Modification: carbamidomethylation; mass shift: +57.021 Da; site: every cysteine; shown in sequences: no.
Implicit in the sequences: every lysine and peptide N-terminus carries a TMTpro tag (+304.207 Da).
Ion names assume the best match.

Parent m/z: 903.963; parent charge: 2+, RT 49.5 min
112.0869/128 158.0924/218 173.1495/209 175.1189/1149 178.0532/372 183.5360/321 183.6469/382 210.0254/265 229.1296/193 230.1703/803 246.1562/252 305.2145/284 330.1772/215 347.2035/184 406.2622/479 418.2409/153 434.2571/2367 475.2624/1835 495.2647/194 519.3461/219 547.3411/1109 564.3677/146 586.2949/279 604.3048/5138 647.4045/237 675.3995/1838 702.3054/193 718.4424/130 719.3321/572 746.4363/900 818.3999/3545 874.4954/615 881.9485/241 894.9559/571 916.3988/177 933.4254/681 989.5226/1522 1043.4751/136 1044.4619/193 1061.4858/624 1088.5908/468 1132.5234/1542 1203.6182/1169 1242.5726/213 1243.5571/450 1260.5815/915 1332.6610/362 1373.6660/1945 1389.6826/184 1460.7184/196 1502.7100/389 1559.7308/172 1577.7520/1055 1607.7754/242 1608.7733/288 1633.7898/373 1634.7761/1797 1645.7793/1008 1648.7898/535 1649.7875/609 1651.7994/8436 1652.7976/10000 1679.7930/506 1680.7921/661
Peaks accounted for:
| m/z | ion |
|---|---|
| 175.12 | y1 |
| 246.16 | y2 |
| 347.20 | y3 |
| 418.24 | y4 |
| 475.26 | y5 |
| 604.30 | y6 |
| 719.33 | y7 |
| 818.40 | y8 |
| 933.43 | y9 |
| 1061.49 | y10 |
| 1132.52 | y11 |
| 1260.58 | y12 |
| 1373.67 | y13 |
| 434.26 | b1 |
| 547.34 | b2 |
| 675.40 | b3 |
| 746.44 | b4 |
| 874.50 | b5 |
| 989.52 | b6 |
| 1088.59 | b7 |
| 1203.62 | b8 |
| 1332.66 | b9 |
| 1389.68 | b10 |
| 1460.72 | b11 |
| 158.09 | y1-NH3 |
| 229.13 | y2-NH3 |
| 330.18 | y3-NH3 |
| 586.29 | y6-H2O |
| 702.31 | y7-NH3 |
| 916.40 | y9-NH3 |
| 1043.48 | y10-H2O |
| 1044.46 | y10-NH3 |
| 1242.57 | y12-H2O |
| 1243.56 | y12-NH3 |
| 406.26 | a1 |
| 519.35 | a2 |
| 647.40 | a3 |
| 718.44 | a4 |
| 894.96 | parent-H2O 2+ |
| 112.09 | imm R-NH3 |
| 305.21 | whole tag |
Ranked matches:
* ELQAQDVDEGATAR, secure, 99%
Formula: C68[13C]7H124N20[15N]2O29 | Calculated monoisotopic mass: 1805.9080 Da | Share of listed intensity explained: 54% | Cleavages seen: 13 of 13 | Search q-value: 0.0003 | Source protein: Obscurin (Obscn, A2AAJ9) | Measured neutral mass: 1805.911 Da | Residues whose order the peaks leave open: none

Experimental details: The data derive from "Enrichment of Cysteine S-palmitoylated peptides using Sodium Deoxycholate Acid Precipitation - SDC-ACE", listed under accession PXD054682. Species listed for the study: Acyrthosiphon pisum and Mus musculus. Recorded for this sample: material: tissue membrane protein fraction (pooled TMT mix of six tissues); tmt channels: kidney, heart, brain, liver, brown adipose tissue, white adipose tissue (2 replicates each), tissue mixture; extract: SDC-ACE enriched de-palmitoylated peptides; method: TMTpro labelling, high pH RP fractionation, Orbitrap Exploris 480, HCD; fraction: high pH fraction 05. Digestion was done with trypsin. MS/MS fragmentation: HCD.